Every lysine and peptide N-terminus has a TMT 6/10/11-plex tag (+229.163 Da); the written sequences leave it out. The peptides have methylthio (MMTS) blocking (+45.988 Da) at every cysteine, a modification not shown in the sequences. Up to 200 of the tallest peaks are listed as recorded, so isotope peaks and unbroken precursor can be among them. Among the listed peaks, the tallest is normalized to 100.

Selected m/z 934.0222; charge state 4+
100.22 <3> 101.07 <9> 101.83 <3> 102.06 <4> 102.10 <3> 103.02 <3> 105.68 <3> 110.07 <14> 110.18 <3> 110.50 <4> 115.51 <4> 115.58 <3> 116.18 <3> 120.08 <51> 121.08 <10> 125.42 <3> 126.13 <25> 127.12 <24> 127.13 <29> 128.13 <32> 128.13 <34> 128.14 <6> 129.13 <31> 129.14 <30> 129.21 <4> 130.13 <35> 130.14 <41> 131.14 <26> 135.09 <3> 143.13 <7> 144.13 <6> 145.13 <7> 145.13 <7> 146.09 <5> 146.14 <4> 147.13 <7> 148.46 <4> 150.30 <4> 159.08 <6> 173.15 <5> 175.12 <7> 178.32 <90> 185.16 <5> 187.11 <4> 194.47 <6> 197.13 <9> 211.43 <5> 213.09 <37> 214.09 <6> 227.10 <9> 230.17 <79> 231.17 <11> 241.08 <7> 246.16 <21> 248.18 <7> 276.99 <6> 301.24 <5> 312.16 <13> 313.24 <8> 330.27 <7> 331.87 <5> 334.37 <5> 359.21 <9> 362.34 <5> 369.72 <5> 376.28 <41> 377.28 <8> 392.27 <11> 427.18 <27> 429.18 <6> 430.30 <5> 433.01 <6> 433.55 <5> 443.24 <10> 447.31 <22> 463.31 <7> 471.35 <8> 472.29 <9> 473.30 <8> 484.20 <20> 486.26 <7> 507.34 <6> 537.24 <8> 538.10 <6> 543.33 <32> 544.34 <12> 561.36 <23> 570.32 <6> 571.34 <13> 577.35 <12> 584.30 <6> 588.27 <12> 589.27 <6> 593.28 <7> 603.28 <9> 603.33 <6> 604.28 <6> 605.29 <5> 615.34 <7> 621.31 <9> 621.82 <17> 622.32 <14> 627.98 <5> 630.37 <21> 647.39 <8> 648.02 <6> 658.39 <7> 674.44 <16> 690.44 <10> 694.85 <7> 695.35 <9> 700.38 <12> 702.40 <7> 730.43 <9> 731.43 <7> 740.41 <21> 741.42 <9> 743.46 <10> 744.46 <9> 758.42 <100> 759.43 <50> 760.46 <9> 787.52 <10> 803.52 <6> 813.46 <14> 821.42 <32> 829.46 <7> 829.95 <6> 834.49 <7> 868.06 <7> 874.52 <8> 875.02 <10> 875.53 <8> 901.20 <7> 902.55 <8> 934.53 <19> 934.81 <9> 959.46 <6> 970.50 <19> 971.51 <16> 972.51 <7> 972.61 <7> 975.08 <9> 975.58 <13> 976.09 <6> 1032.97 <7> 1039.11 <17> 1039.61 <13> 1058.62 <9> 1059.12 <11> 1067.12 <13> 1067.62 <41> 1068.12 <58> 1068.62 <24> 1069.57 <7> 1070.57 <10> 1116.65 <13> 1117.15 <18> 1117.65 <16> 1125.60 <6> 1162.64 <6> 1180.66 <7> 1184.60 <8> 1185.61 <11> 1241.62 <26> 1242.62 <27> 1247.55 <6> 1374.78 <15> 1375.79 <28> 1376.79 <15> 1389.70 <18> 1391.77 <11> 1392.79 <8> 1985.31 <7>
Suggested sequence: ELASQPDVDGFLVGGASLKP[+15.9949]EFVDIINAK
Chance of being right: 0.45
Other possibilities: something else [0.55]
Observed mass: 3732.060 Da
What each peak is: 376.28 y1 | 447.31 y2 | 561.36 y3 | 674.44 y4 | 787.52 y5 | 902.55 y6 | 874.52 y11^2 | 1067.12 y16^2 | 1116.65 y17^2 | 359.21 b1 | 472.29 b2 | 543.33 b3 | 630.37 b4 | 758.42 b5 | 970.50 b7 | 1069.57 b8 | 1184.60 b9 | 1241.62 b10 | 740.41 b5-H2O | 730.43 a5 | 312.16 int PDV | 427.18 int PDVD | 484.20 int PDVDG | 101.07 immonium Q | 102.06 immonium E | 120.08 immonium F | 230.17 whole tag | 126.13 reporter | 127.12 reporter | 127.13 reporter | 128.13 reporter | 128.13 reporter | 128.14 reporter | 129.13 reporter | 129.14 reporter | 130.13 reporter | 130.14 reporter | 131.14 reporter | 121.08 immonium F+i | 231.17 whole tag+i | 377.28 y1+i | 544.34 b3+i | 731.43 a5+i | 741.42 b5-H2O+i | 759.43 b5+i | 875.02 y11^2+i | 875.53 y11^2+2i | 971.51 b7+i | 972.51 b7+2i | 1117.15 y17^2+i | 1117.65 y17^2+2i | 1185.61 b9+i | 1242.62 b10+i

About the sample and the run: The sample was prepared from Mus musculus. Recorded for this sample: strain: C57BL/6J; material: quadriceps muscle; extract: TiO2 phosphopeptide enrichment (acetyl-lysine flow-through); sex: female; mixed groups: young, aged, aged + Corylin, pooled reference. Enzyme: trypsin. Recorded on Orbitrap Fusion Lumos.